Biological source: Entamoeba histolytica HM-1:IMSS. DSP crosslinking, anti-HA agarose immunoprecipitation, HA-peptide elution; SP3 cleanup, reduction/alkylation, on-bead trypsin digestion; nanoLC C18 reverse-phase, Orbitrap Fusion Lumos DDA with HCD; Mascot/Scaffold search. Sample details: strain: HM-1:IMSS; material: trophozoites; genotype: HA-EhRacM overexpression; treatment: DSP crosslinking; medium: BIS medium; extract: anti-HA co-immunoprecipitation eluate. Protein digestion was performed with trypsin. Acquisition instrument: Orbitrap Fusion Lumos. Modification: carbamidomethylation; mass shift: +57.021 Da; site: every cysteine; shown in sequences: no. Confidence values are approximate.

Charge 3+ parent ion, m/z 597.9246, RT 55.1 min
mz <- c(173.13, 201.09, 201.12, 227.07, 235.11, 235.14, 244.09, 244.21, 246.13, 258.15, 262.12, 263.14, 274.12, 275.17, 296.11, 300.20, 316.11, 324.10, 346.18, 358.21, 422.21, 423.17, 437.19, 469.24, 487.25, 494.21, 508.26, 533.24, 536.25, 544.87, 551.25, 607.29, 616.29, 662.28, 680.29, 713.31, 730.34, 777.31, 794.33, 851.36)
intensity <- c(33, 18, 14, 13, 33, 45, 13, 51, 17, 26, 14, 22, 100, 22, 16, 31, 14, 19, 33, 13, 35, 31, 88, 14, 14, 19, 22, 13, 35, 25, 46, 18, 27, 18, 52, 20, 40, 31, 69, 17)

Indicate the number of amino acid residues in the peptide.
The peptide is 14 residues long.

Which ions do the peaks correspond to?
275.17 -> y2 | 422.21 -> y3 | 551.25 -> y4 | 680.29 -> y5 | 794.33 -> y6 | 274.12 -> b2 | 437.19 -> b3 | 536.25 -> b4 | 607.29 -> b5 | 851.36 -> b7 | 258.15 -> y2-NH3 | 358.21 -> y3-CH4SO | 487.25 -> y4-CH4SO | 533.24 -> y4-H2O | 616.29 -> y5-CH4SO | 662.28 -> y5-H2O | 730.34 -> y6-CH4SO | 777.31 -> y6-NH3 | 246.13 -> a2 | 508.26 -> a4 | 201.09 -> int AE | 235.14 -> int YV-CO | 244.09 -> int NE | 262.12 -> int FN | 263.14 -> int YV | 296.11 -> int CY-CO | 316.11 -> int AED | 324.10 -> int CY | 423.17 -> int CYV | 494.21 -> int CYVA

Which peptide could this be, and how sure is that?
LCYVAEDFNEEM[+15.9949]QK
Match probability: 99%

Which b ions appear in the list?
b2, b3, b4, b5 and b7.

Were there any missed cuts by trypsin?
Zero.

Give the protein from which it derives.
Actin (EHI_107290, P11426), residues 217 to 230 (not unique: other genes encoding it, 1).

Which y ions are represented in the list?
y2, y3, y4, y5 and y6.